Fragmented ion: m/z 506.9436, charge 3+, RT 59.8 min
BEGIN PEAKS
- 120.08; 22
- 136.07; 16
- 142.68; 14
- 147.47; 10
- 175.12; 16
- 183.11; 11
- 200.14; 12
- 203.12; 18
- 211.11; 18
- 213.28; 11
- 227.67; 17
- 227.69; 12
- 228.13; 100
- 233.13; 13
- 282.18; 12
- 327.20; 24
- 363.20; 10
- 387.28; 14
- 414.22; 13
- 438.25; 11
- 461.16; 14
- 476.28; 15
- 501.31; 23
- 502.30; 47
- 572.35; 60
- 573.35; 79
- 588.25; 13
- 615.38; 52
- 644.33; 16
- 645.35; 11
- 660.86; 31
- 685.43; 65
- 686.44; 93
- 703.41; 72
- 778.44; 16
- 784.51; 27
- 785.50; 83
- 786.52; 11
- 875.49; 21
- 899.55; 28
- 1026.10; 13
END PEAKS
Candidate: MVKPGMPYLDIVR [99%]
Mods: none
Cleavages seen: 6 of 12
From protein: Delta-aminolevulinic acid dehydratase (ALAD, P13716)
Protein positions: 250-262
Precursor neutral mass: 1517.809 Da
Residues whose order the peaks leave open: M1-M6, I11-V12
Ion assignments: [(136.07, "Y immonium"), (175.12, "y1"), (203.12, "a2"), (387.28, "y3"), (438.25, "y7²⁺"), (502.30, "y4"), (615.38, "y5"), (644.33, "b6"), (778.44, "y6"), (875.49, "y7")]

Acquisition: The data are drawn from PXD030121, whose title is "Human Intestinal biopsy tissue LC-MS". Species: Homo sapiens. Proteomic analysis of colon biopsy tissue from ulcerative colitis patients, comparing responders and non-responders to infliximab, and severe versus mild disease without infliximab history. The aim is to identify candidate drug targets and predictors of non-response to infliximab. Sample conditions: material: colon biopsy tissue; clinical group: severe ulcerative colitis; treatment: none (no infliximab history). The proteins underwent trypsin digestion. Instrument: Orbitrap Exploris 480; fragmentation: HCD.